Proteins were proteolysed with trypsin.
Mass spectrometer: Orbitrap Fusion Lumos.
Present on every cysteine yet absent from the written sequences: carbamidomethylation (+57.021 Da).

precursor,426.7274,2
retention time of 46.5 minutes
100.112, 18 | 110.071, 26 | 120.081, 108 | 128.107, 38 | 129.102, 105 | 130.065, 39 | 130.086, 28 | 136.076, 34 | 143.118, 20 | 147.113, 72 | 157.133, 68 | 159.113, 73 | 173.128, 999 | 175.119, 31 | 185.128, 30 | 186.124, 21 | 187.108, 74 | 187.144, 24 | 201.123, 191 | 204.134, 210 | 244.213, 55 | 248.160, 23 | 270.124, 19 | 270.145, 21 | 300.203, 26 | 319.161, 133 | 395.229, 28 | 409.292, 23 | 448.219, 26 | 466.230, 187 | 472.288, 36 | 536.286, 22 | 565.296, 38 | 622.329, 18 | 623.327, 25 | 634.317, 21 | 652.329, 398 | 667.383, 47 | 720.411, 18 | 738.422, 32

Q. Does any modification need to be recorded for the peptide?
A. No, none.

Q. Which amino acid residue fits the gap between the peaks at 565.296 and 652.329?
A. The distance between the peaks is 87.033, which fits the residue mass of serine (S), 87.032.

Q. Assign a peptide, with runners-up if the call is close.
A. SISVFDGK
ID confidence: 99%

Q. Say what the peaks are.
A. 120.081 [F immonium], 129.102 [y_1-H2O], 130.086 [y_1-NH3], 147.113 [y_1], 173.128 [a_2], 186.124 [y_2-H2O], 187.108 [y_2-NH3], 201.123 [b_2], 204.134 [y_2], 270.145 [b_3-H2O], 319.161 [y_3], 448.219 [y_4-H2O], 466.230 [y_4], 565.296 [y_5], 634.317 [y_6-H2O], 652.329 [y_6]